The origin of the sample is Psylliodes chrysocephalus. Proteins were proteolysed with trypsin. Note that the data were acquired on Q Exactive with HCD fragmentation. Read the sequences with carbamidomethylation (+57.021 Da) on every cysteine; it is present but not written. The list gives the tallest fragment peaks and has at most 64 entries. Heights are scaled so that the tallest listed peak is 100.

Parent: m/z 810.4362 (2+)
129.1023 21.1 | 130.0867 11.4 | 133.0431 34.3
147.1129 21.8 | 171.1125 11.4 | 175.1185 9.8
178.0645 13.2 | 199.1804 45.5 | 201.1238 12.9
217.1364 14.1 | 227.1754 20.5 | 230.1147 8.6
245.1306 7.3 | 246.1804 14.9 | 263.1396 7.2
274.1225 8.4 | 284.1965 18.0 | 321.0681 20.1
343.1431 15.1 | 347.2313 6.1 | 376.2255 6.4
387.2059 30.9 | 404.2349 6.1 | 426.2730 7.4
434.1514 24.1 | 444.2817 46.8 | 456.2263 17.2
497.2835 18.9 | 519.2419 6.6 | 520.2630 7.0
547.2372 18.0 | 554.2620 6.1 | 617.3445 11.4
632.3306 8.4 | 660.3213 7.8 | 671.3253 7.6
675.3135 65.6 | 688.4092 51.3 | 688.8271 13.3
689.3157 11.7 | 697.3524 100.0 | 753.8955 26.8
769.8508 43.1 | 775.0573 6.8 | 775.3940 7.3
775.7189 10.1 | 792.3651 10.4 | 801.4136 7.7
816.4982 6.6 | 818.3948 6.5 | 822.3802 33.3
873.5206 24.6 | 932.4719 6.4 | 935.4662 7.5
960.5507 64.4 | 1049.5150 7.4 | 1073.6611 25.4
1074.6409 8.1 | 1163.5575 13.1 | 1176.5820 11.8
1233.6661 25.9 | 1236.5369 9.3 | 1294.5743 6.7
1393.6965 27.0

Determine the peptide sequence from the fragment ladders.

Precursor (2+) at m/z 810.4362: neutral mass 1618.858 Da.

Starting from water plus a proton (19.018), the y series reads from the C-terminus:
y1 147.1129: +128.0951 = K
y2 246.1804: +99.0675 = V
y3 347.2313: +101.0509 = T
y4 444.2817: +97.0504 = P
y6 688.4092: +244.1275 = maybe F + P, or L/I + M; order not shown
y7 816.4982: +128.0890 = K
y8 873.5206: +57.0224 = G
y9 960.5507: +87.0301 = S
y11 1233.6661: +273.1154 = maybe C(+57.02) + L/I, or S + W; order not shown
y12 1393.6965: +160.0304 = C(+57.02)
MH+ exceeds the last y ion by 226.17, corresponding to tentatively L/I + L/I

The b ions, taken from the N-terminus, build up from a proton (1.007):
b2 227.1754: +226.1681 = tentatively L/I + L/I
b3 387.2059: +160.0305 = C(+57.02)
b4 547.2372: +160.0313 = C(+57.02)
b5 660.3213: +113.0841 = L/I
b 932.4719: +272.1506 = an open gap
b 1176.5820: +244.1101 = maybe F + P, or L/I + M; order not shown

Partial sequence: [gap 226.1681]CCLSGK[gap 244.1101]PTVK. L stands for leucine or isoleucine, which have the same mass.

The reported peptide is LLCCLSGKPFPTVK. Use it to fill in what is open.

- LL: calculated 226.168, observed 226.1681
- PF: calculated 244.121, observed 244.1101
Its calculated mass is 1618.858 Da, and the precursor gives 1618.858.

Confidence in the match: 0.99
Marked peaks:
y1-H2O 129.1023
y1-NH3 130.0867
Imm-C(cam) 133.0431
y1 147.1129
a2 199.1804
LS internal 201.1238
b2 227.1754
PF internal 245.1306
y2 246.1804
LC internal 274.1225
CC internal 321.0681
y3 347.2313
b3 387.2059
y4-H2O 426.2730
LCC internal 434.1514
y4 444.2817
a4 519.2419
b4 547.2372
a5 632.3306
b5 660.3213
y6 688.4092
y12 2+ 697.3524
y13 2+ 753.8955
y7 816.4982
y8 873.5206
b8 932.4719
y9 960.5507
b10 1176.5820
y11 1233.6661
y12 1393.6965